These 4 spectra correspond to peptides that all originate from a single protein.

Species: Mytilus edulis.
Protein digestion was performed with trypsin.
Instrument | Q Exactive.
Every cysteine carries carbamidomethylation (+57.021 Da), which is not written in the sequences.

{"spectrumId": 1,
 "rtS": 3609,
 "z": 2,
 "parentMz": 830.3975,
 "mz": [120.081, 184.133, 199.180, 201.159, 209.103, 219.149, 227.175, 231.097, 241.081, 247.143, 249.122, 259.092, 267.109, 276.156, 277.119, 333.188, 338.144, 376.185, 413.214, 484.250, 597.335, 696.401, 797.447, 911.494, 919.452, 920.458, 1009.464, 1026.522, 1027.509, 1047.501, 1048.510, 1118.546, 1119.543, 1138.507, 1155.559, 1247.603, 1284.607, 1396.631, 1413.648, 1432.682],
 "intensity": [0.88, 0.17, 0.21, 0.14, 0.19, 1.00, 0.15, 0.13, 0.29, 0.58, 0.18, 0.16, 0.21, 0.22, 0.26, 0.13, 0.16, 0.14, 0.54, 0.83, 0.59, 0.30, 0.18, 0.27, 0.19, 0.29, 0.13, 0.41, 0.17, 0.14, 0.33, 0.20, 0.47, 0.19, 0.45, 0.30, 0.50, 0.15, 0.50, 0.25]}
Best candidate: VFEEEDNTVIAHEK (99%)
Identified fragments: F immonium = 120.081; AH internal = 209.103; a2 = 219.149; EE-CO internal = 231.097; EE-H2O internal = 241.081; b2 = 247.143; FE-CO internal = 249.122; EE internal = 259.092; HE internal = 267.109; y2 = 276.156; FE internal = 277.119; AHE internal = 338.144; b3 = 376.185; y3 = 413.214; y4 = 484.250; y5 = 597.335; y6 = 696.401; y7 = 797.447; y8 = 911.494; y9 = 1026.522; y10 = 1155.559; y11 = 1284.607; y12-NH3 = 1396.631; y12 = 1413.648

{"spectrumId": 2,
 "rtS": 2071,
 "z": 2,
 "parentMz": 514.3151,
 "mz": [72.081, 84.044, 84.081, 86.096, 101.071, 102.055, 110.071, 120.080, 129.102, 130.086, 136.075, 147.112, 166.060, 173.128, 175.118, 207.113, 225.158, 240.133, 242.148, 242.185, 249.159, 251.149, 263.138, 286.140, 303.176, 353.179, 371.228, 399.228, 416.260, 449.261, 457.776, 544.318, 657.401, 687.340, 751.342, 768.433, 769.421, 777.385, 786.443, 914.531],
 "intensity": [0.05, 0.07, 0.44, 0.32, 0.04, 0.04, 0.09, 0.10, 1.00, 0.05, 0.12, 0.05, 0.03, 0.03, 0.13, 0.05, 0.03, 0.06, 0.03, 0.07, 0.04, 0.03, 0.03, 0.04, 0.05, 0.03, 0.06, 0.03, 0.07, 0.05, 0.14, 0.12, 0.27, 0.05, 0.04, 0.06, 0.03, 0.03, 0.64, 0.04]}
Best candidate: LKELQIQR (99%)
Identified fragments: E-H2O immonium = 84.044; K-NH3 immonium = 84.081; L/I immonium = 86.096; Q immonium = 101.071; E immonium = 102.055; y1 = 175.118; b2-NH3 = 225.158; LQ internal = 242.148; b2 = 242.185; y2 = 303.176; b3 = 371.228; y3 = 416.260; y7-NH3(2+) = 449.261; y7(2+) = 457.776; y4 = 544.318; y5 = 657.401; y6-H2O = 768.433; y6-NH3 = 769.421; y6 = 786.443; y7 = 914.531

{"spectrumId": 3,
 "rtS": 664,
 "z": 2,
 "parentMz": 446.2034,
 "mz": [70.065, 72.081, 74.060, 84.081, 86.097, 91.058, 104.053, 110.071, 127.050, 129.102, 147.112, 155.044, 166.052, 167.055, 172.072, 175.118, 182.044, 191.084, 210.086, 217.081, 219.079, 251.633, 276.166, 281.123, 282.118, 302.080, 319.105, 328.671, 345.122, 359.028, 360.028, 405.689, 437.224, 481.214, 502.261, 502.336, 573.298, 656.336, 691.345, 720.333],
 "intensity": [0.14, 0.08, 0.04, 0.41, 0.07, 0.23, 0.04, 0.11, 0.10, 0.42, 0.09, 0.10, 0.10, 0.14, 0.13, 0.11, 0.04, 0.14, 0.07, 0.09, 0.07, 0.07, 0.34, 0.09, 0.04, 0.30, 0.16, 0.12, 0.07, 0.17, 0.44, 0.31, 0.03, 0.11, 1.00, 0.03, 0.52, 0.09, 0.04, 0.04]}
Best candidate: GNM[+15.9949]APETR (99%)
Identified fragments: P immonium = 70.065; T immonium = 74.060; M immonium = 104.053; b2-NH3 = 155.044; b2 = 172.072; y1 = 175.118; M[+15.9949]A-CO internal = 191.084; M[+15.9949]A internal = 219.079; y4(2+) = 251.633; y2 = 276.166; b3-NH3 = 302.080; b3 = 319.105; y4 = 502.261; y5 = 573.298; y6-CH4SO = 656.336; y6 = 720.333

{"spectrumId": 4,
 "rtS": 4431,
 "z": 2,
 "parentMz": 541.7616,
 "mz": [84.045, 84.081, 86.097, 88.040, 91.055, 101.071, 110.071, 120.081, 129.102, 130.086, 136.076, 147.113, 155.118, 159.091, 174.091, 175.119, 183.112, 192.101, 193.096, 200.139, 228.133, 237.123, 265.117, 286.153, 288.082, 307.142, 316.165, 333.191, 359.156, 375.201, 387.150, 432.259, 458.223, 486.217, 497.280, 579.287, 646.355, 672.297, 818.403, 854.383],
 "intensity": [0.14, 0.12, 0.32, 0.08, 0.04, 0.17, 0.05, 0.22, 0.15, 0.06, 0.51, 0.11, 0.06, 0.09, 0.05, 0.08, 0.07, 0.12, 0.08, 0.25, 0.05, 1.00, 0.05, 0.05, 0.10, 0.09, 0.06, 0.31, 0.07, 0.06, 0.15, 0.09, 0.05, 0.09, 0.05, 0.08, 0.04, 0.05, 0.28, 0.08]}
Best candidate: TYGDDVVWK (99%)
Identified fragments: K-NH3 immonium = 84.081; D immonium = 88.040; y1-H2O = 129.102; y1-NH3 = 130.086; Y immonium = 136.076; y1 = 147.113; W immonium = 159.091; a2 = 237.123; b2 = 265.117; VW internal = 286.153; GDD internal = 288.082; y2-NH3 = 316.165; y2 = 333.191; GDDV internal = 387.150; y3 = 432.259; y5 = 646.355; y7 = 818.403

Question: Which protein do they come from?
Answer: Small ribosomal subunit protein mS40 (MEDL_67571, A0A8S3VE35).

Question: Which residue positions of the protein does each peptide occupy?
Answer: VFEEEDNTVIAHEK (50-63), TYGDDVVWK (86-94), GNMAPETR (102-109), LKELQIQR (166-173).

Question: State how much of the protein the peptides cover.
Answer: 39 of 189 residues, which is 21%.